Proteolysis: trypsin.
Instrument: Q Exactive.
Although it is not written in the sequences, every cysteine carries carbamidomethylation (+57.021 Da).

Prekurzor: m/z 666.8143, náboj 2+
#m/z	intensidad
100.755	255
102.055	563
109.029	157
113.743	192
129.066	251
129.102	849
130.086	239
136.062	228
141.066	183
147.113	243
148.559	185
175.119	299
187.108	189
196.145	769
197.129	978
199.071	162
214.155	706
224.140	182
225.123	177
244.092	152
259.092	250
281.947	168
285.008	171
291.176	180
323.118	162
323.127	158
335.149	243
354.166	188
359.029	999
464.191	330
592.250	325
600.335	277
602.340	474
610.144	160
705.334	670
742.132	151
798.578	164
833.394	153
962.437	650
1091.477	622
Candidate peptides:
1. QIEEQLQECR [very strong]
PTMs: only the fixed ones; Error: +0.1 ppm; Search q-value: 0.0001; Precursor neutral mass: 1331.614 Da
Ion assignments: 102.055 -> Imm-E, 175.119 -> y1, 214.155 -> a2, 224.140 -> b2-H2O, 225.123 -> b2-NH3, 335.149 -> y2, 354.166 -> b3-NH3, 464.191 -> y3, 592.250 -> y4, 705.334 -> y5, 833.394 -> y6, 962.437 -> y7, 1091.477 -> y8